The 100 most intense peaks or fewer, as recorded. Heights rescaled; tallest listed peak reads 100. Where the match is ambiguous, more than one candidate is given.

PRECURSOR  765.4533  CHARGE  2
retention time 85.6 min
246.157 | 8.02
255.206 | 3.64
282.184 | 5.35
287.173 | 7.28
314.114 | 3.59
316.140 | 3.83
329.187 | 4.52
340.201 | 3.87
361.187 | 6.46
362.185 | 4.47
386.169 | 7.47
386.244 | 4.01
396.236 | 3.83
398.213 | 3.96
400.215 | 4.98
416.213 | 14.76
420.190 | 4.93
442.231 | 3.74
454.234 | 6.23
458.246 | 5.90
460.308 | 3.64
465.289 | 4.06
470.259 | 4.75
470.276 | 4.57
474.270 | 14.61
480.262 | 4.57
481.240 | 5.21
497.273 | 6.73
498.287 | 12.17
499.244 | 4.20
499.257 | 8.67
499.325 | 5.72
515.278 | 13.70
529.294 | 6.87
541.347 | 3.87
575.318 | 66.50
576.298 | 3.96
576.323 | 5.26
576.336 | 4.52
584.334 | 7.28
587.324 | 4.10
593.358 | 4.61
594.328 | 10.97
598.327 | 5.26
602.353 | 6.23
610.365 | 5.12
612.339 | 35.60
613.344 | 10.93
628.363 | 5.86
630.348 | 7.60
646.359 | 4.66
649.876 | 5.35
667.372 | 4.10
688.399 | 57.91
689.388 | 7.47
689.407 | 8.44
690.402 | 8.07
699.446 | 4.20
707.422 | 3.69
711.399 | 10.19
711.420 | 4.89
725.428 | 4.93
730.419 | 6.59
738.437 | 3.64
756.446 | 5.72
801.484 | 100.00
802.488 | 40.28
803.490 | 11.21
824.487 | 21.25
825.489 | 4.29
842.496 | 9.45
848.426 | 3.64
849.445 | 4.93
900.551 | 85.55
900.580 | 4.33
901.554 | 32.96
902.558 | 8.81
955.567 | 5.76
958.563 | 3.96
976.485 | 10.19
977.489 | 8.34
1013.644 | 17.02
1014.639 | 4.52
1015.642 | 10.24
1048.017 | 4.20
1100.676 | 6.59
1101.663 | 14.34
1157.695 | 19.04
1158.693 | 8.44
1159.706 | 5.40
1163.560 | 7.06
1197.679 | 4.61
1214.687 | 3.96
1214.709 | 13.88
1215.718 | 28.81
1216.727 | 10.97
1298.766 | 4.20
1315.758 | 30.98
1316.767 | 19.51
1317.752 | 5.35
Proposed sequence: TLTGGSLVLLTLDAR
ID confidence: 0.99
PTMs: none | Molecular formula: C67H120N18O22 | Calculated mass: 1528.8825 Da | Precursor mass error: +6.3 ppm | Matched intensity: 64% | Cleavages seen: 12 of 14 | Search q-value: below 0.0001 | Source protein: AP-3 complex subunit beta-2 (AP3B2, Q13367) | Neutral mass: 1528.892 Da | Order not fixed by the main ion series: T1-L2, A14-R15
Fragment annotation: 246.157 [y2+] | 361.187 [y3+] | 474.270 [y4+] | 499.257 [b6-H2O+] | 575.318 [y5+] | 576.323 [y5+ isotope] | 602.353 [a7+] | 612.339 [b7-H2O+] | 613.344 [b7-H2O+ isotope] | 630.348 [b7+] | 649.876 [y13-NH3++] | 688.399 [y6+] | 689.407 [y6+ isotope] | 711.399 [b8-H2O+] | 756.446 [parent-H2O++] | 801.484 [y7+] | 802.488 [y7+ isotope] | 803.490 [y7+ 2nd isotope] | 824.487 [b9-H2O+] | 825.489 [b9-H2O+ isotope] | 842.496 [b9+] | 900.551 [y8+] | 901.554 [y8+ isotope] | 902.558 [y8+ 2nd isotope] | 955.567 [b10+] | 1013.644 [y9+] | 1014.639 [y9+ isotope] | 1100.676 [y10+] | 1157.695 [y11+] | 1158.693 [y11+ isotope] | 1159.706 [y11+ 2nd isotope] | 1197.679 [y12-NH3+] | 1214.709 [y12+] | 1315.758 [y13+] | 1316.767 [y13+ isotope]

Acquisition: Sample from Homo sapiens. Sample details: material: cerebral cortex; clinical group: chronic traumatic encephalopathy; extract: sarkosyl-insoluble fraction. Proteolysis was carried out with trypsin. Mass spectrometer: timsTOF Pro.